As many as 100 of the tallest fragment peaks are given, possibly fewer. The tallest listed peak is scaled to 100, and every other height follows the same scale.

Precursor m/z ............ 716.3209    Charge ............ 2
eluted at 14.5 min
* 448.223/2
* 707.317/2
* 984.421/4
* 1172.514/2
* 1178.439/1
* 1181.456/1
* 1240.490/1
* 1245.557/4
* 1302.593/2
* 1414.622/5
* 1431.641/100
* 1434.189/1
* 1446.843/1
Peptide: EERVPEEDSRW
Probability correct: 0.60
Not ruled out: other - 0.40
Observed mass: 1430.627 Da
Fragment matches: 1431.641 [precursor] | 984.421 [b8] | 448.223 [y3] | 1302.593 [y10] | 707.317 [precursor-H2O++]

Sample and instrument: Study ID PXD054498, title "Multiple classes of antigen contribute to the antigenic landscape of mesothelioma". Sample: Homo sapiens. Sample details: material: pleural effusion cells; clinical group: epithelioid malignant pleural mesothelioma; extract: HLA class I peptides (W6/32 immunoprecipitation). Measurement was carried out with no protease digestion. Analysis was carried out on Bruker Daltonics timsTOF series.